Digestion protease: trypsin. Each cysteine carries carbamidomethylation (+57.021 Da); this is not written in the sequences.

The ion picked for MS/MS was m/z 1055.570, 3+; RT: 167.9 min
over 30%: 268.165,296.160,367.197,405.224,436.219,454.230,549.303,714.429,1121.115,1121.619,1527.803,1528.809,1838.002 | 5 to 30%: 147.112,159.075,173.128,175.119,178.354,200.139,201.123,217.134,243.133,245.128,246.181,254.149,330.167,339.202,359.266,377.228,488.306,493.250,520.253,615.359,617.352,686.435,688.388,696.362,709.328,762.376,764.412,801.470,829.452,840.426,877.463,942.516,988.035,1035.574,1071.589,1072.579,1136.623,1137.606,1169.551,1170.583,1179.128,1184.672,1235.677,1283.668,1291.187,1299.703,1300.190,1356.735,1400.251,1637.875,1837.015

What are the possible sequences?
1) [Gln->pyro-Glu]-QALASLEIDPGLHPLVPFFTSFIAEEIVK (confidence 0.99)

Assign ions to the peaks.
147.112 [y1] | 246.181 [y2] | 359.266 [y3] | 488.306 [y4] | 617.352 [y5] | 688.388 [y6] | 801.470 [y7] | 1035.574 [y9] | 1136.623 [y10] | 1283.668 [y11] | 1527.803 [y13] | 764.412 [y13++] | 1837.015 [y16] | 1072.579 [y19++] | 1121.115 [y20++] | 1299.703 [y23++] | 296.160 [b3] | 367.197 [b4] | 454.230 [b5] | 696.362 [b7] | 1637.875 [b16] | 1291.187 [y23-NH3++] | 436.219 [b5-H2O] | 549.303 [b6-H2O] | 268.165 [a3] | 339.202 [a4] | 159.075 [int AS] | 173.128 [int SL-CO] | 201.123 [int SL] | 217.134 [int PF-CO] | 243.133 [int LE] | 245.128 [int PF] | 330.167 [int SLE] | 405.224 [int PGLH] | 615.359 [int PGLHPL] | 1121.619 [y20++ iso1] | 1528.809 [y13 iso1]

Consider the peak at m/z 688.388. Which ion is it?
m/z 688.388, ion y6, the last 6 residues (AEEIVK), charge 1+.